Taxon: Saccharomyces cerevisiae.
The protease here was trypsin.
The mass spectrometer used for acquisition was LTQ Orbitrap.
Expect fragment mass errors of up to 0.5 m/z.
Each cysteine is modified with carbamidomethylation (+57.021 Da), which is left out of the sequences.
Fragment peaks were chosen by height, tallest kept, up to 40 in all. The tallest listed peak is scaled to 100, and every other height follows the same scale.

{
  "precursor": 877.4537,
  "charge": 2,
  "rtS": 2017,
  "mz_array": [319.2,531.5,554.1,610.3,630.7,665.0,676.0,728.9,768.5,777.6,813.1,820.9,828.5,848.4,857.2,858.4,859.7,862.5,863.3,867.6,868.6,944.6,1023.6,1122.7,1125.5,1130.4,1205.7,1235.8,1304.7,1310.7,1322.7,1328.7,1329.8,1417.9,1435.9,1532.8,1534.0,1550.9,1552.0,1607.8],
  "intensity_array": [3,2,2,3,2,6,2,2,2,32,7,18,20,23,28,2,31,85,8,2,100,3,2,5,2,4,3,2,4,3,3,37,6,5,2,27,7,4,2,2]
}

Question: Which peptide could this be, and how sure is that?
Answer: EAPKPTGEANEVVIDGK
P(correct): 99%
Next best: none

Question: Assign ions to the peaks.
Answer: 868.6 -> p-18^2+ | 1328.7 -> y13 | 777.6 -> y15^2+ | 1532.8 -> b15-18 | 813.1 -> y16^2+ | 1534.0 -> b15-18 13C | 1329.8 -> y13 13C | 665.0 -> y13^2+ | 1550.9 -> b15 | 1304.7 -> b13-18 | 319.2 -> y3 | 1322.7 -> b13 | 944.6 -> y9 | 1205.7 -> b12-18 | 1310.7 -> y13-18 | 531.5 -> y5 | 1435.9 -> b14 | 1607.8 -> b16 | 1552.0 -> b15 13C

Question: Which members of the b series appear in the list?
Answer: b13, b14, b15 and b16.

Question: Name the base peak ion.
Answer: The signal at m/z 868.6 corresponds to p-18^2+, namely the whole peptide after loss of water.

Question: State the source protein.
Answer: Eukaryotic initiation factor 4F subunit p130 (TIF4632, P39936), residues 278 to 294.